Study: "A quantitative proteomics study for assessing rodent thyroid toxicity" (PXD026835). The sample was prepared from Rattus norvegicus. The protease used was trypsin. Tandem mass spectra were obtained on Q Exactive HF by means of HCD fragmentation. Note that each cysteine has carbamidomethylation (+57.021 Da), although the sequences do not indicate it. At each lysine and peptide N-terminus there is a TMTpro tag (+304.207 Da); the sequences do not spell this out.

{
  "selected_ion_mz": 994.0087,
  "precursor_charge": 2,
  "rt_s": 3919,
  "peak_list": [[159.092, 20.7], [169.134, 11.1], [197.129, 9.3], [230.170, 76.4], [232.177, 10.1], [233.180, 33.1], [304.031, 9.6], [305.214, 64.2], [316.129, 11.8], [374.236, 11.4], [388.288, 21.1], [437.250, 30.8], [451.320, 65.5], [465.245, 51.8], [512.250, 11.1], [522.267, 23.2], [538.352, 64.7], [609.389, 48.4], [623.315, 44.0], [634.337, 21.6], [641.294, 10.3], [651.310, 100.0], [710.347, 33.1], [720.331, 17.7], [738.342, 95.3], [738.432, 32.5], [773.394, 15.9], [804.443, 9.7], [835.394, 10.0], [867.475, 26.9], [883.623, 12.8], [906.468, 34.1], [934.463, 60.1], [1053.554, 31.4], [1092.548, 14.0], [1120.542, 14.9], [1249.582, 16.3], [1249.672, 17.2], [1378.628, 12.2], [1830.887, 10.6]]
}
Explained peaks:
451.320,y1
538.352,y2
609.389,y3
738.432,y4
867.475,y5
1053.554,y6
1249.672,y8
465.245,b1
522.267,b2
651.310,b3
738.342,b4
835.394,b5
934.463,b6
1120.542,b7
1249.582,b8
1378.628,b9
720.331,b4-H2O
437.250,a1
623.315,a3
710.347,a4
906.468,a6
1092.548,a7
169.134,internal PV-CO
197.129,internal PV
316.129,internal WE
512.250,internal PVWE
641.294,internal PVWEE
159.092,Imm-W
305.214,intact tag
Putative peptide: CGESPVWEEASK
Posterior probability: 99%
Other contenders: n/a
PTMs: only the fixed ones | Elemental formula: C74[13C]14H137N17[15N]4O28S | Explained intensity: 81% | Bond coverage: 11 of 11 | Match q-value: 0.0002 | Source protein: Regucalcin (Rgn, Q03336)